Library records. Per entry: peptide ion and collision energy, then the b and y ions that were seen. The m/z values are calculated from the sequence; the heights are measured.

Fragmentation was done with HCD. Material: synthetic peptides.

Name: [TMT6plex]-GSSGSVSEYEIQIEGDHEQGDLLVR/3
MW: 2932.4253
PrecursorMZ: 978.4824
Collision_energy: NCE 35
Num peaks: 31
175.119 262 y(1)
274.187 48 y(2)
287.192 119 b(1)
374.224 48 b(2)
387.271 71 y(3)
461.256 48 b(3)
500.355 500 y(4)
518.277 95 b(4)
533.786 71 y(9)^2
605.309 380 b(5)
615.382 48 y(5)
619.810 24 y(11)^2
672.404 119 y(6)
704.378 452 b(6)
740.873 24 y(13)^2
791.410 262 b(7)
800.462 285 y(7)
920.452 999 b(8)
929.505 214 y(8)
1066.564 523 y(9)
1083.516 262 b(9)
1181.591 71 y(10)
1212.558 690 b(10)
1217.546 24 b(21)^2
1238.612 262 y(11)
1325.642 166 b(11)
1367.655 333 y(12)
1453.701 95 b(12)
1480.739 166 y(13)
1608.798 71 y(14)
1721.882 48 y(15)

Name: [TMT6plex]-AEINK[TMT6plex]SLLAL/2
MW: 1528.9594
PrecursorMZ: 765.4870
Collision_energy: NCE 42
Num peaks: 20
132.102 20 y(1)
203.139 40 y(2)
301.207 310 b(1)
430.250 739 b(2)
494.324 40 y(7)^2
507.821 330 b(5)^2
516.339 20 y(5)
543.334 260 b(3)
551.337 999 b(6)^2
607.879 689 b(7)^2
657.377 260 b(4)
664.421 410 b(8)^2
699.940 120 b(9)^2
873.597 50 y(6)
987.640 70 y(7)
1014.635 40 b(5)
1100.724 40 y(8)
1101.667 30 b(6)
1214.751 20 b(7)
1229.767 30 y(9)

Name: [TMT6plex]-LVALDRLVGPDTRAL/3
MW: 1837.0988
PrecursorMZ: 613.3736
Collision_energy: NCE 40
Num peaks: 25
132.102 50 y(1)
203.139 50 y(2)
336.687 30 y(6)^2
343.254 180 b(1)
359.240 40 y(3)
442.323 150 b(2)
449.290 160 b(6)^2
460.288 999 y(4)
505.832 40 b(7)^2
513.360 200 b(3)
549.325 130 y(10)^2
555.366 60 b(8)^2
575.315 40 y(5)
583.877 90 b(9)^2
626.444 100 b(4)
632.403 10 b(10)^2
672.367 40 y(6)
689.916 450 b(11)^2
698.899 20 y(13)^2
729.389 150 y(7)
740.440 50 b(12)^2
741.471 140 b(5)
748.433 30 y(14)^2
828.457 80 y(8)
941.541 50 y(9)

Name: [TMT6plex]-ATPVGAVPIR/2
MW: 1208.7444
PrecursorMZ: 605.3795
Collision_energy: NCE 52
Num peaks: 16
175.119 999 y(1)
288.203 40 y(2)
301.207 739 b(1)
385.256 330 y(3)
402.255 699 b(2)
455.279 60 y(9)^2
484.324 40 y(4)
499.308 20 b(3)
555.361 30 y(5)
598.376 130 b(4)
612.383 90 y(6)
655.398 440 b(5)
711.451 40 y(7)
726.435 160 b(6)
808.504 70 y(8)
825.503 10 b(7)

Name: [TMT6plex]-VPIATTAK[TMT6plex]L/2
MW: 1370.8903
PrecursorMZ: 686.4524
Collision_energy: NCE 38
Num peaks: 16
329.239 999 b(1)
426.291 30 b(2)
489.360 100 y(2)
522.337 30 y(8)^2
539.375 40 b(3)
560.397 80 y(3)
610.413 40 b(4)
620.905 40 b(8)^2
661.445 80 y(4)
711.460 20 b(5)
762.492 90 y(5)
812.508 10 b(6)
833.529 130 y(6)
883.545 10 b(7)
946.613 30 y(7)
1043.666 519 y(8)

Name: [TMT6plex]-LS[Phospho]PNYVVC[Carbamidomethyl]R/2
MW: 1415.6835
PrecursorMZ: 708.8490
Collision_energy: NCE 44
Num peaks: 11
175.119 999 y(1)
335.150 310 y(2)
343.254 729 b(1)
434.218 280 y(3)
510.253 60 b(2)
533.286 150 y(4)
696.350 130 y(5)
721.348 110 b(4)
810.393 70 y(6)
884.412 50 b(5)
907.445 410 y(7)

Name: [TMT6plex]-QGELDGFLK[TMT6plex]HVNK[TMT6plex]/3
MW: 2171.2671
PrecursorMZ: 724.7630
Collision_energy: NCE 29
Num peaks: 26
120.081 70 imm(F)
358.229 400 b(1)
363.727 40 y(4)^2
376.276 450 y(1)
415.250 70 b(2)
490.319 699 y(2)
542.356 210 y(5)^2
544.293 330 b(3)
589.387 460 y(3)
598.898 170 y(6)^2
657.377 130 b(4)
700.943 929 y(8)^2
723.922 500 b(9)^2
726.446 619 y(4)
758.456 100 y(9)^2
772.404 999 b(5)
792.451 400 b(10)^2
814.998 140 y(10)^2
829.425 130 b(6)
841.985 200 b(11)^2
879.519 50 y(11)^2
899.007 150 b(12)^2
908.030 410 y(12)^2
976.494 230 b(7)
1083.704 80 y(5)
1089.578 200 b(8)

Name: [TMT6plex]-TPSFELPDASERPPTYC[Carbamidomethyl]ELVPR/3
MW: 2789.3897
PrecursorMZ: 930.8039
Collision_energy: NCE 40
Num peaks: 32
175.119 579 y(1)
272.172 709 y(2)
331.218 999 b(1)
371.240 110 y(3)
484.324 440 y(4)
515.303 260 b(3)
567.784 40 y(9)^2
613.367 100 y(5)
616.311 200 y(10)^2
662.371 340 b(4)
694.361 200 y(11)^2
758.882 30 y(12)^2
773.397 150 y(6)
780.399 50 b(12)^2
791.414 979 b(5)
802.398 40 y(13)^2
837.917 789 y(14)^2
895.431 40 y(15)^2
904.498 300 b(6)
936.461 120 y(7)
943.957 140 y(16)^2
1000.499 190 y(17)^2
1037.508 130 y(8)
1089.522 40 b(17)^2
1116.578 180 b(8)
1134.561 280 y(9)
1138.554 40 y(19)^2
1154.044 90 b(18)^2
1182.070 60 y(20)^2
1187.615 120 b(9)
1230.597 230 y(21)^2
1231.614 989 y(10)

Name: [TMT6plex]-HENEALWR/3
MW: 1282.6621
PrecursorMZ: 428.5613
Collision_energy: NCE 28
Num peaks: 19
175.119 290 y(1)
184.118 180 b(1)^2
237.645 70 y(3)^2
248.639 250 b(2)^2
305.661 939 b(3)^2
361.198 739 y(2)
367.229 899 b(1)
370.182 949 b(4)^2
405.701 290 b(5)^2
474.282 999 y(3)
496.272 310 b(2)
545.319 859 y(4)
610.315 180 b(3)
674.362 300 y(5)
739.357 80 b(4)
788.405 140 y(6)
810.394 70 b(5)
917.448 20 y(7)
923.478 20 b(6)

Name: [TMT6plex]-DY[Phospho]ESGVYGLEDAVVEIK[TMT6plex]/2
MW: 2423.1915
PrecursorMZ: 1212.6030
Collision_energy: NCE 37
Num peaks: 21
345.197 260 b(1)
376.276 999 y(1)
489.360 509 y(2)
588.227 90 b(2)
618.402 460 y(3)
717.269 190 b(3)
717.471 310 y(4)
804.301 60 b(4)
816.539 80 y(5)
861.323 240 b(5)
887.576 310 y(6)
960.391 450 b(6)
1002.603 90 y(7)
1123.455 230 b(7)
1131.646 100 y(8)
1180.476 150 b(8)
1293.560 120 b(9)
1301.751 140 y(10)
1464.815 140 y(11)
1537.630 190 b(11)
1608.667 70 b(12)